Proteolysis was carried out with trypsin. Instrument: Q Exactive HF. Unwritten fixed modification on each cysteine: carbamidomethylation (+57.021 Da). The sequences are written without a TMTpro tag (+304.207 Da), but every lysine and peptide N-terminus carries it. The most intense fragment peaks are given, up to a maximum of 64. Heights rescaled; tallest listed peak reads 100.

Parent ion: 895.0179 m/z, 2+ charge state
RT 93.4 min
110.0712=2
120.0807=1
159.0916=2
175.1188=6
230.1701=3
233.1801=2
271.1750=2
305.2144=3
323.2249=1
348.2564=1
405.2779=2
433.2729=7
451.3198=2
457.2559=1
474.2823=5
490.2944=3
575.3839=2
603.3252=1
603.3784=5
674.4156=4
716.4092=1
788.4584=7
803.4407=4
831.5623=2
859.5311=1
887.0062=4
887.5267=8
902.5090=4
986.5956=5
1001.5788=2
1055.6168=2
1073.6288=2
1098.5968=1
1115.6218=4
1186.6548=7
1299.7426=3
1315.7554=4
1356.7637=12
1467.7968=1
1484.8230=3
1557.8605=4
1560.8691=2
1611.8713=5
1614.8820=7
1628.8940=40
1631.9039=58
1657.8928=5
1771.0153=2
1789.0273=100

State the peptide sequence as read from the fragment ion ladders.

Precursor m/z = 895.0179, charge = 2+, neutral mass = 1788.021 Da.

Beginning at water plus a proton (19.018), read the y ions from the C-terminus:
y1 175.1188: +156.1010 = R
y3 474.2823: +299.1635 = possibly L/I + W
y4 603.3252: +129.0429 = E
y5 716.4092: +113.0840 = L/I
y6 803.4407: +87.0315 = S
y7 902.5090: +99.0683 = V
y8 1001.5788: +99.0698 = V
y9 1115.6218: +114.0430 = N
y10 1186.6548: +71.0330 = A
y11 1299.7426: +113.0878 = L/I
y12 1356.7637: +57.0211 = G
Last y -> MH+ (whole peptide): 432.26 = Q with the terminal +304.21

Stepping through the b ions from the N-terminus, beginning from a proton (1.007):
b1 433.2729: +432.2656 = Q with the terminal +304.21
b2 490.2944: +57.0215 = G
b3 603.3784: +113.0840 = L/I
b4 674.4156: +71.0372 = A
b5 788.4584: +114.0428 = N
b6 887.5267: +99.0683 = V
b7 986.5956: +99.0689 = V
b8 1073.6288: +87.0332 = S
b10 1315.7554: +242.1266 = possibly E + L/I
Subtract the last b ion from the whole peptide (MH+, less water): 455.26 = a gap, left open

So far the sequence reads QGLANVVSLE(299.1635 Da)R, with masses in place of the unread parts. I and L are not distinguished.

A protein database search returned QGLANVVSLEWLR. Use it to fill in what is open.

299.1635 Da is WL, whose residues add up to 299.163.
Total: 1788.022 Da calculated, 1788.021 Da from the precursor.

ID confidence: 0.99
Annotated peaks: 175.12 = y1, 474.28 = y3, 603.33 = y4, 716.41 = y5, 803.44 = y6, 902.51 = y7, 1001.58 = y8, 1115.62 = y9, 1186.65 = y10, 1299.74 = y11, 1356.76 = y12, 433.27 = b1, 490.29 = b2, 603.38 = b3, 674.42 = b4, 788.46 = b5, 887.53 = b6, 986.60 = b7, 1073.63 = b8, 1315.76 = b10, 271.18 = y2-NH3, 457.26 = y3-NH3, 1098.60 = y9-NH3, 1055.62 = b8-H2O, 405.28 = a1, 575.38 = a3, 859.53 = a6, 1789.03 = prec, 159.09 = imm W, 305.21 = intact tag